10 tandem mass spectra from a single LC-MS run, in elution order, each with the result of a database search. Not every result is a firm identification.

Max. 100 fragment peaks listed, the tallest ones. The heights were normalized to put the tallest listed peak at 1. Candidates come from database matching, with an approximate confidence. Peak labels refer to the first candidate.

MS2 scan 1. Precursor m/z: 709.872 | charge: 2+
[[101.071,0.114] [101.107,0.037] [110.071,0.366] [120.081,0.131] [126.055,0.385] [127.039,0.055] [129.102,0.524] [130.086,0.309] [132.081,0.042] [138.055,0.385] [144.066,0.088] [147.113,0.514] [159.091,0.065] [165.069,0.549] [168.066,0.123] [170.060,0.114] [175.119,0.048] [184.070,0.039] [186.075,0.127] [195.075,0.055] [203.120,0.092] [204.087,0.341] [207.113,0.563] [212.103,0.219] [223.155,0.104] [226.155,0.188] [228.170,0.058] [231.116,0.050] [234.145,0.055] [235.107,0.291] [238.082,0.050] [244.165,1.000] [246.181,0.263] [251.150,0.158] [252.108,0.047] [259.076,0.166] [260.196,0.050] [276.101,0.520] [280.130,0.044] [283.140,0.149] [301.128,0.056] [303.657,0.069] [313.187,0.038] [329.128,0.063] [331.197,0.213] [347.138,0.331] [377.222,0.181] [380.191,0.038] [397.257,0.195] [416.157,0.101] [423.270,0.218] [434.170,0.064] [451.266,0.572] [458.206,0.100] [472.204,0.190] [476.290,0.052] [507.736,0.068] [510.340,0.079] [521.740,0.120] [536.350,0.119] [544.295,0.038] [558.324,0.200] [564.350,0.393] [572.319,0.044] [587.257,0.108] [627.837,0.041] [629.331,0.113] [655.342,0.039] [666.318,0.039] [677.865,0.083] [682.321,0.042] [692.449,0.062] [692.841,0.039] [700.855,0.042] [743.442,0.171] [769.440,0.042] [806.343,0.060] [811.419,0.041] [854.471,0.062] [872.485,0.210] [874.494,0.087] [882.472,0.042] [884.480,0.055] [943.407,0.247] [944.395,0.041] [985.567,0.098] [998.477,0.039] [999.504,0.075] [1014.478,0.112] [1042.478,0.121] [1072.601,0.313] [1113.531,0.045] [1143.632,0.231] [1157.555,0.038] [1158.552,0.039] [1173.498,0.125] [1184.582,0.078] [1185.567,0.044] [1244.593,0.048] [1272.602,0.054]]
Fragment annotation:
147.113  y1 +K
244.165  y2 +P
558.324  y6
743.442  y7 +K(cam)
872.485  y8 +E
985.567  y9 +I
1072.601  y10 +S
1143.632  y11 +A
572.319  y11^2
276.101  b2 +M(ox)Q
347.138  b3 +A
434.170  b4 +S
129.102  y1-H2O
130.086  y1-NH3
226.155  y2-H2O
854.471  y8-H2O
627.837  y12-NH3^2
212.103  b2-CH4SO
259.076  b2-NH3
283.140  b3-CH4SO
329.128  b3-H2O
416.157  b4-H2O
1157.555  b11-H2O
1158.552  b11-NH3
677.865  precursor-CH4SO^2
101.071  Imm-Q
101.107  Imm-K
Top candidate: M(ox)QASIEK(cam)GGSLPK (70%)

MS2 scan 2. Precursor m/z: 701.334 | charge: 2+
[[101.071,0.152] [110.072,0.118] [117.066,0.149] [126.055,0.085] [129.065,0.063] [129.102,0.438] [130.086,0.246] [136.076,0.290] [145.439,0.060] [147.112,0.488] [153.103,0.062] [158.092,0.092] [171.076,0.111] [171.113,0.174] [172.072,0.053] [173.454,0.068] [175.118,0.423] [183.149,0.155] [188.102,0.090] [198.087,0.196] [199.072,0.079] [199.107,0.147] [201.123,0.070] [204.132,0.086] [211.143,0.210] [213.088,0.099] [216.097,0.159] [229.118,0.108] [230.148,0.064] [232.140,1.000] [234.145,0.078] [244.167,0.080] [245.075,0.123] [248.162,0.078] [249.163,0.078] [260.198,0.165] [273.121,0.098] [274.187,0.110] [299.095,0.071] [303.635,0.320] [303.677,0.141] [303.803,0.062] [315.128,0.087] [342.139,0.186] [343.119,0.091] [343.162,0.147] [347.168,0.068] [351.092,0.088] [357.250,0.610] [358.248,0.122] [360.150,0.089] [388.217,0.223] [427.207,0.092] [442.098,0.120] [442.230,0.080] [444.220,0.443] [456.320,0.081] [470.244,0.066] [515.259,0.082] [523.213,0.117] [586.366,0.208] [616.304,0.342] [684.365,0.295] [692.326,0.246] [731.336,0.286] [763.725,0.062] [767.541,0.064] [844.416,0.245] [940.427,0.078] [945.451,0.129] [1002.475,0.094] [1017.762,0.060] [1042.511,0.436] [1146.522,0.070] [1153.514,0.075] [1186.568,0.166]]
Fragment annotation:
175.118  y1 +R
232.140  y2 +G
347.168  y3 +N(deam)
444.220  y4 +P
515.259  y5 +A
616.304  y6 +T
731.336  y7 +D
844.416  y8 +L
945.451  y9 +T
1042.511  y10 +P
1186.568  y12 +GS
216.097  b2 +QS
273.121  b3 +G
360.150  b4 +S
158.092  y1-NH3
198.087  b2-H2O
199.072  b2-NH3
342.139  b4-H2O
343.119  b4-NH3
940.427  b10-H2O
1153.514  b12-NH3
101.071  a1
188.102  a2
692.326  precursor-H2O^2
171.113  internal-PT-CO
199.107  internal-PT
201.123  internal-LD-CO
213.088  internal-PN(deam)
229.118  internal-LD
343.162  internal-GSPT
Top candidate: QSGSPTLDTAPN(deam)GR (99%)

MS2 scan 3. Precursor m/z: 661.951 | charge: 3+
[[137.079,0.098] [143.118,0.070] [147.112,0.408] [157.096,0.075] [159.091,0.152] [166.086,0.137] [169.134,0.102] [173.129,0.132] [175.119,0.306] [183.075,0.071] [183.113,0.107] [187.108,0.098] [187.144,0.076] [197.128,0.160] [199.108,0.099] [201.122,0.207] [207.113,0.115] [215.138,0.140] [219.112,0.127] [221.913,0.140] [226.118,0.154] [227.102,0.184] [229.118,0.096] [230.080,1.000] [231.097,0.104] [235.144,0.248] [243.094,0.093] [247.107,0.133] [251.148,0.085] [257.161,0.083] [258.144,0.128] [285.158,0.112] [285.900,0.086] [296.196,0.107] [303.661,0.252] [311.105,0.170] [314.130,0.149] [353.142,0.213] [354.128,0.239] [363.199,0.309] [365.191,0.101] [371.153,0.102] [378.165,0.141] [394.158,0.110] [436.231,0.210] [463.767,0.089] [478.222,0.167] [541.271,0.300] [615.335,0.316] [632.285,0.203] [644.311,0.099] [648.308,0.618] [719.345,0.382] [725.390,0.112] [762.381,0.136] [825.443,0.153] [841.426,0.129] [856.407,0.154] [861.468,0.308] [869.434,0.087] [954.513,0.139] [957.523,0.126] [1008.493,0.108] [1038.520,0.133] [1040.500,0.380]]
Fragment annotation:
175.119  y1 +R
436.231  y3 +NF
648.308  y5 +PD
719.345  y6 +A
856.407  y7 +H
1040.500  y9 +PS
311.105  b2 +YM(ox)
247.107  b2-CH4SO
159.091  Imm-W
Top candidate: YM(ox)TETWDPSHAPDNFR at M+1 (90%)

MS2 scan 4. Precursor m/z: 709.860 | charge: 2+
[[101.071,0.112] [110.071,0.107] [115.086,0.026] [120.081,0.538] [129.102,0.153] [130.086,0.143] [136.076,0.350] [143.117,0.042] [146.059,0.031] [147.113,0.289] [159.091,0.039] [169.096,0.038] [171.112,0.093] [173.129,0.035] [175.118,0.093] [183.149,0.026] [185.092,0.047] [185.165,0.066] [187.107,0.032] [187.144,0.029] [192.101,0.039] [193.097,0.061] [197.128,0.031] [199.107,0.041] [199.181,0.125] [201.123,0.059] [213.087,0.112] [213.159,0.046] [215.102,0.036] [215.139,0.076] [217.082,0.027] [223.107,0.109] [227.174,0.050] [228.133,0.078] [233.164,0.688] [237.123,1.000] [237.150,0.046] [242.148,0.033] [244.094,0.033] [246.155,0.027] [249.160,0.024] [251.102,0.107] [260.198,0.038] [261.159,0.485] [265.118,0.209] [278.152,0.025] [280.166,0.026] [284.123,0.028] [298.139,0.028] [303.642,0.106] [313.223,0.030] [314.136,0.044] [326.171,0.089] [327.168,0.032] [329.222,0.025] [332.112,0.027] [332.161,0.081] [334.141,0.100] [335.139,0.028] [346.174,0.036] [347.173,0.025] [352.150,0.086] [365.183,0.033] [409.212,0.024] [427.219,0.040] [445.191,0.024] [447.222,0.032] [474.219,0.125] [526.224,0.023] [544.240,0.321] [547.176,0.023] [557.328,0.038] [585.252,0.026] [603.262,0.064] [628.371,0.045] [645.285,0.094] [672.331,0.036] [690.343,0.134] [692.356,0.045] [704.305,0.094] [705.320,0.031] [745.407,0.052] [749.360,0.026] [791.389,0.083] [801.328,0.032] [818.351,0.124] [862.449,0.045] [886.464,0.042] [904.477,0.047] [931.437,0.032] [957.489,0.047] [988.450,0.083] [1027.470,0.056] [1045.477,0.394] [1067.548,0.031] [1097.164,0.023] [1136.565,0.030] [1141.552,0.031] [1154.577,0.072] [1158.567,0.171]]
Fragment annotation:
147.113  y1 +K
474.219  y4 +TN(-nh3)E
603.262  y5 +E
704.305  y6 +T
818.351  y7 +N
931.437  y8 +L
988.450  y9 +G
1045.477  y10 +G
1158.567  y11 +I
261.159  b2 +LF
129.102  y1-H2O
130.086  y1-NH3
585.252  y5-H2O
801.328  y7-NH3
1027.470  y10-H2O
233.164  a2
228.133  internal-IGG
120.081  Imm-F
Top candidate: LFIGGLNTETN(-nh3)EK (70%)

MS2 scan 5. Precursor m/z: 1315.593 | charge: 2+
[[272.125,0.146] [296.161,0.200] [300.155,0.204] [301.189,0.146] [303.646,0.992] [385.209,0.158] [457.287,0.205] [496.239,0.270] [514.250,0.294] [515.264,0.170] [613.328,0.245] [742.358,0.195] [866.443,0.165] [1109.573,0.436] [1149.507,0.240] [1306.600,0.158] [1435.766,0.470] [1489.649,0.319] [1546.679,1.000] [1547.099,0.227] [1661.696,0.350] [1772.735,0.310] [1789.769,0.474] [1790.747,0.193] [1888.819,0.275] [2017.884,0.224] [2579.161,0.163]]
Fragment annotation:
301.189  y3 +PGK
457.287  y4 +R
866.443  y7 +MFM
1149.507  y10 +D(-h2o)GE
1489.649  y13 +PNE
1546.679  y14 +G
1661.696  y15 +D
1789.769  y16 +Q
1888.819  y17 +V
2017.884  y18 +E
385.209  b4
514.250  b5 +E
613.328  b6 +V
742.358  b7 +E
1772.735  y16-NH3
296.161  b3-H2O
496.239  b5-H2O
1306.600  precursor-H2O^2
272.125  internal-AAE
300.155  internal-AEV
Top candidate: ELAAEVEVQDGPNED(-h2o)GEMFMRPGK (75%) / ELAAEVEVQDGPNEDGE(-h2o)MFMRPGK (15%)

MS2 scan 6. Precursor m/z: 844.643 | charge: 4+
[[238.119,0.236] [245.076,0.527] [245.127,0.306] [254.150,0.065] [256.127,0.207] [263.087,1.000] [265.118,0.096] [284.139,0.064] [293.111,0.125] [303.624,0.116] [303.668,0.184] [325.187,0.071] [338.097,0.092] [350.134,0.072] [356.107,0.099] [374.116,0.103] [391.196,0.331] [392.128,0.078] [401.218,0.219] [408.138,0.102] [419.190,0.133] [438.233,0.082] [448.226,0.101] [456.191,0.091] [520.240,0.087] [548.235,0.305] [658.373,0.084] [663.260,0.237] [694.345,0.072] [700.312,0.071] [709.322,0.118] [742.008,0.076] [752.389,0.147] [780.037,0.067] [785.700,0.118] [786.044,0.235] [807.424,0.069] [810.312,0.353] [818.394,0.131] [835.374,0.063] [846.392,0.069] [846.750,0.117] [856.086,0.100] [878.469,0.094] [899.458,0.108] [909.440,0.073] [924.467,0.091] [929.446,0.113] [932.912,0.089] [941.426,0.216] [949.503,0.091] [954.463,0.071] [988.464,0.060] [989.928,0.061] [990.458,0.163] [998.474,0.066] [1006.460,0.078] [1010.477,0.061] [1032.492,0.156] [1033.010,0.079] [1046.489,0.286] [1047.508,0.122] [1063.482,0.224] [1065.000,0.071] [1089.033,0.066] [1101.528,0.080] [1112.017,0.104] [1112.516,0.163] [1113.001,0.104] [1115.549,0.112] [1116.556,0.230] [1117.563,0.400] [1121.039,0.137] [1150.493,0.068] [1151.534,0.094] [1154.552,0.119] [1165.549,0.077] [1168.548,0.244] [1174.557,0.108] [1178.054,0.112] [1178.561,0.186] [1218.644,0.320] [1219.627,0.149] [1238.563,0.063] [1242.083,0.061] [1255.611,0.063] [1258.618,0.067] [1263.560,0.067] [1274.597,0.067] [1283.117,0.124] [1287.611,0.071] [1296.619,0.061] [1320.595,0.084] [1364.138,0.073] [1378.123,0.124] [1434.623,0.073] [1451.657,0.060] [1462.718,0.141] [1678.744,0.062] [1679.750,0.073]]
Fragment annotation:
520.240  y4
929.446  y7 +FYV
1178.054  y19^2
785.700  y19^3
1242.083  y20^2 +Q
1364.138  y22^2 +ED
1165.549  b19^2
1296.619  b21^2 +DF
1378.123  b22^2 +Y
1112.516  y18-H2O^2
1113.001  y18-NH3^2
1287.611  b21-H2O^2
1178.561  y19^2 isotope
Top candidate: LEIYQEDQIHFMC(cam)PLARQGDFYVPEM(ox)K at M+2 (45%)

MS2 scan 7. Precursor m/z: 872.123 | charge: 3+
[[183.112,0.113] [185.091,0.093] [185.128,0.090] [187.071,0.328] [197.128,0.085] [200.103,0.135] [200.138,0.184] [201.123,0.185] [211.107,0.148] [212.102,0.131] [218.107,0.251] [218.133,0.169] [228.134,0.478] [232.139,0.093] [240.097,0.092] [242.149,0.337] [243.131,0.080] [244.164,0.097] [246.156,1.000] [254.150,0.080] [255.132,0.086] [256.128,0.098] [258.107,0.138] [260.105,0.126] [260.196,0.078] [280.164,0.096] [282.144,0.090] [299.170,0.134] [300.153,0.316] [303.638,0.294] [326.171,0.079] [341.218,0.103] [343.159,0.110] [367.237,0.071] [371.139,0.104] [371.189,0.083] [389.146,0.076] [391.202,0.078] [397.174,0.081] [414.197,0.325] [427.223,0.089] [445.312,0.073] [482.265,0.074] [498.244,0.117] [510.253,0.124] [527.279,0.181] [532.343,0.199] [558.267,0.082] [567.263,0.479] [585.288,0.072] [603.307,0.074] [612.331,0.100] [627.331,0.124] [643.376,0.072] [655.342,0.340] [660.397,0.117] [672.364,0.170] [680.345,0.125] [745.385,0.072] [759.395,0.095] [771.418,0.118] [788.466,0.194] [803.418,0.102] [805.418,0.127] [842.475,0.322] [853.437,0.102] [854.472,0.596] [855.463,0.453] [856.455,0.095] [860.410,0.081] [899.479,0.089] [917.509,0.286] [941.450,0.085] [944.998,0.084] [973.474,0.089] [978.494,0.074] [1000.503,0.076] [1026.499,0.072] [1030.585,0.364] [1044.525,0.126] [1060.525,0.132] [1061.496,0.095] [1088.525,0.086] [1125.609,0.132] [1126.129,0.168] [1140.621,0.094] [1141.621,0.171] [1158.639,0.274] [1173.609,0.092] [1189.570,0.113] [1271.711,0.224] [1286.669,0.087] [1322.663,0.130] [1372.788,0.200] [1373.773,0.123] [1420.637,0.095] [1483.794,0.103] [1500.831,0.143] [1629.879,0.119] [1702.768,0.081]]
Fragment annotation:
260.196  y2 +LK
445.312  y3 +K(cam)
532.343  y4 +S
660.397  y5 +Q
788.466  y6 +Q
917.509  y7 +E
1030.585  y8 +L
1158.639  y9 +Q
1271.711  y10 +L
1372.788  y11 +T
1500.831  y12 +Q
1629.879  y13 +E
944.998  y15^2 +MQ
1044.525  y17^2 +AQ
187.071  b2 +DA
300.153  b3 +L
414.197  b4 +N
527.279  b5 +L
643.376  y5-NH3
899.479  y7-H2O
1140.621  y9-H2O
1141.621  y9-NH3
1483.794  y12-NH3
1000.503  y16-NH3^2
282.144  b3-H2O
397.174  b4-NH3
510.253  b5-NH3
299.170  internal-ALN
341.218  internal-LNL
371.139  internal-MQE-H2O
371.189  internal-QLE
389.146  internal-MQE
Top candidate: DALNLAQMQEQTLQLEQQSK(cam)LK (90%)

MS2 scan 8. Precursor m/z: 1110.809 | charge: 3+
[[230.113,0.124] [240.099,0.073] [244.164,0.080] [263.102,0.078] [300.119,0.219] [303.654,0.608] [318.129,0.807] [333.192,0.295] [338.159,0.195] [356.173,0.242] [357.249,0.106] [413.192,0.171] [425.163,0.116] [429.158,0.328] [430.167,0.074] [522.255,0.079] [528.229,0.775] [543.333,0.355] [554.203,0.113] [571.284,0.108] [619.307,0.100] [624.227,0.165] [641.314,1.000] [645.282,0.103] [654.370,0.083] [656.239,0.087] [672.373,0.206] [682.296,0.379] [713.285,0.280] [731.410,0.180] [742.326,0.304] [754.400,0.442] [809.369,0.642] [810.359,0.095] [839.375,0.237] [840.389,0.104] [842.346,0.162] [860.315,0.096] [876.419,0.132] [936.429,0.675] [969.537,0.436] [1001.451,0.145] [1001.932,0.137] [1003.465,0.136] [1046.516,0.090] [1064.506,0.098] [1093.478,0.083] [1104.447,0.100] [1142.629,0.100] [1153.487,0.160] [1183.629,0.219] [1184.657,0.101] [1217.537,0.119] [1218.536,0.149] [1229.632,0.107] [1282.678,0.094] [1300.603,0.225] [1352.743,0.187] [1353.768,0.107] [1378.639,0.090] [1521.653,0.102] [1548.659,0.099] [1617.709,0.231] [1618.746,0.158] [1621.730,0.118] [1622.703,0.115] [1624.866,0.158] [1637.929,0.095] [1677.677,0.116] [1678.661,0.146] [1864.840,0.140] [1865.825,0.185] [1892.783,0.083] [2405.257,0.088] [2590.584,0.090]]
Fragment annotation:
318.129  y3 +PDS
742.326  y7
839.375  y8 +P
936.429  y9 +P
1617.709  y15
809.369  y15^2
1892.783  y17 +DC(cam)
300.119  y3-H2O
429.158  y4-H2O
1046.516  y10-H2O
1217.537  y22-H2O^2
240.099  b2-H2O
860.315  b8-H2O
230.113  a2
425.163  internal-PPDD
522.255  internal-PPPTE
619.307  internal-PPPPTE
Top candidate: EQDDTAAM(ox)LADFIDC(cam)PPDDEKPPPPTEPDS at M+1 (90%)

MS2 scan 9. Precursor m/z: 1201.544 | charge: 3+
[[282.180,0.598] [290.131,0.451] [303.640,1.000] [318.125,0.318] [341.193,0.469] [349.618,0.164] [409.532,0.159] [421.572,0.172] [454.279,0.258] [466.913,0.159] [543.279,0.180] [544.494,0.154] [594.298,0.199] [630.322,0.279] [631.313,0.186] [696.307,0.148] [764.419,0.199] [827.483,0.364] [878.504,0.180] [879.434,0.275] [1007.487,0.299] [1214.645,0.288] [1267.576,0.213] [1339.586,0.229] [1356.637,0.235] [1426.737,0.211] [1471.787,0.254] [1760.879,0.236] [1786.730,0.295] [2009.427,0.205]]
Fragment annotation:
341.193  y3 +HGK
454.279  y4 +L
827.483  y7 +PYL
318.125  b2 +MW
290.131  a2
282.180  internal-PLA
Top candidate: MWPLAFGSGMGLGM(ox)AYSNC(cam)QHDFQAPYLLHGK at M+2 (15%) / MWPLAFGSGM(ox)GLGMAYSNC(cam)QHDFQAPYLLHGK at M+2 (15%) / MWPLAFGSGM(ox)GLGMAYSN(deam)C(cam)QHDFQAPYLLHGK at M+1 (15%)

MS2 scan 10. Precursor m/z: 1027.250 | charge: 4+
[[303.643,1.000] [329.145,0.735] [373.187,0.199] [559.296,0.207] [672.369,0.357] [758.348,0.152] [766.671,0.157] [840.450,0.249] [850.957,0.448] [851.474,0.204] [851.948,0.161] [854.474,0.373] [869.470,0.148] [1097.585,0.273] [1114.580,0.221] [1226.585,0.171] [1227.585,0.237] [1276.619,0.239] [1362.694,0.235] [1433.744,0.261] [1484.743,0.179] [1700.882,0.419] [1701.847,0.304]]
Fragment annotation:
1114.580  y11
1362.694  y13 +TF
1433.744  y14 +A
1700.882  y17 +PGI
850.957  y17^2
329.145  b3 +NVD
1097.585  y11-NH3
Top candidate: NVDVSENEM(ox)EEIFHQILQTMPGIATFSSRPQAVQGGK at M+2 (30%) / NVDVSENEMEEIFHQILQTM(ox)PGIATFSSRPQAVQGGK at M+2 (25%)

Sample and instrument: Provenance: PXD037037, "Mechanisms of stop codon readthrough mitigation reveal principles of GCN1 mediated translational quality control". The study's record names Caenorhabditis elegans and Homo sapiens. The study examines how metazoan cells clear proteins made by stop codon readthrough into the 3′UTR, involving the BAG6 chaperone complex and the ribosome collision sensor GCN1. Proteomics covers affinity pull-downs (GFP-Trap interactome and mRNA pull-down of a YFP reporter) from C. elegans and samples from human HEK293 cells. The enzyme used for digestion was trypsin. MS instrument: Q Exactive HF | fragmentation: HCD.